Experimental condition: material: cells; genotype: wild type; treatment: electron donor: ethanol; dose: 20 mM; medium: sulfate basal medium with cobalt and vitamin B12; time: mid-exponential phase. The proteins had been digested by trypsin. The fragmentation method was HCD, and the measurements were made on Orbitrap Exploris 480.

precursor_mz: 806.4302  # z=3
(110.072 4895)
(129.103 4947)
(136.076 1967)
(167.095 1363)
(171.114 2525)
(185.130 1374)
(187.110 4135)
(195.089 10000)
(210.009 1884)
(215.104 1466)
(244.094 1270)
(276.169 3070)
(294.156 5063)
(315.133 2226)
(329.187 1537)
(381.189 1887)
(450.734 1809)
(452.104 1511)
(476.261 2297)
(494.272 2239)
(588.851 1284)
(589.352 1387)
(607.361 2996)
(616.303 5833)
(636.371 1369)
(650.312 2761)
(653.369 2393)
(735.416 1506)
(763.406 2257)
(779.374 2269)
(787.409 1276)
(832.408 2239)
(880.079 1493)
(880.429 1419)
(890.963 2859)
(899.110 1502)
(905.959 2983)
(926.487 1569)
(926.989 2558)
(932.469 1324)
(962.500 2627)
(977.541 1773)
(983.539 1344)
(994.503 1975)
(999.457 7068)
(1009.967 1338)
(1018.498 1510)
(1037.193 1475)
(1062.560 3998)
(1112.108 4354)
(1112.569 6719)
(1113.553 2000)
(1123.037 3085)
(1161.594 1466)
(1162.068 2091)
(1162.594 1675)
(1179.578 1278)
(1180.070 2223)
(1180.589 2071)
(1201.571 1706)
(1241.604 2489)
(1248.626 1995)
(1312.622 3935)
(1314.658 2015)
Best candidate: GHVSLIGALEKAELGYYPQDTR, probability 90%
Modifications: none | Formula: C108H169N29O34 | Calculated monoisotopic mass: 2416.2387 Da | Explained intensity: 57% | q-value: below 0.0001 | Protein: DUF296 domain-containing protein (C3Y92_07030, A0A4P6HIU3) | Residues the ladder does not order: G1-H2, G7-A8, L9-E10, G15-Y16, P18-D20, T21-R22
Explained peaks:
(110.072 4895) imm(H)
(129.103 4947) ?
(136.076 1967) imm(Y)
(167.095 1363) a(2)
(171.114 2525) internal IG
(185.130 1374) internal AL
(187.110 4135) internal VS
(195.089 10000) b(2)
(210.009 1884) ?
(215.104 1466) ?
(244.094 1270) internal QD
(276.169 3070) y(2)
(294.156 5063) b(3)
(315.133 2226) ?
(329.187 1537) internal EKA
(381.189 1887) b(4)
(450.734 1809) ?
(452.104 1511) ?
(476.261 2297) b(5)-H2O
(494.272 2239) b(5)
(588.851 1284) b(12)^2+
(589.352 1387) b(6)-H2O
(607.361 2996) b(6)
(616.303 5833) y(5)
(636.371 1369) ?
(650.312 2761) ?
(653.369 2393) b(13)^2+
(735.416 1506) b(8)
(763.406 2257) ?
(779.374 2269) y(6)
(787.409 1276) ?
(832.408 2239) ?
(880.079 1493) ?
(880.429 1419) ?
(890.963 2859) ?
(899.110 1502) ?
(905.959 2983) y(16)^2+
(926.487 1569) ?
(926.989 2558) ?
(932.469 1324) ?
(962.500 2627) y(17)^2+
(977.541 1773) b(10)
(983.539 1344) ?
(994.503 1975) ?
(999.457 7068) y(8)
(1009.967 1338) ?
(1018.498 1510) ?
(1037.193 1475) ?
(1062.560 3998) y(19)^2+
(1112.108 4354) y(20)^2+
(1112.569 6719) ?
(1113.553 2000) b(21)-NH3^2+
(1123.037 3085) ?
(1161.594 1466) ?
(1162.068 2091) ?
(1162.594 1675) ?
(1179.578 1278) ?
(1180.070 2223) ?
(1180.589 2071) ?
(1201.571 1706) ?
(1241.604 2489) y(10)
(1248.626 1995) ?
(1312.622 3935) y(11)
(1314.658 2015) ?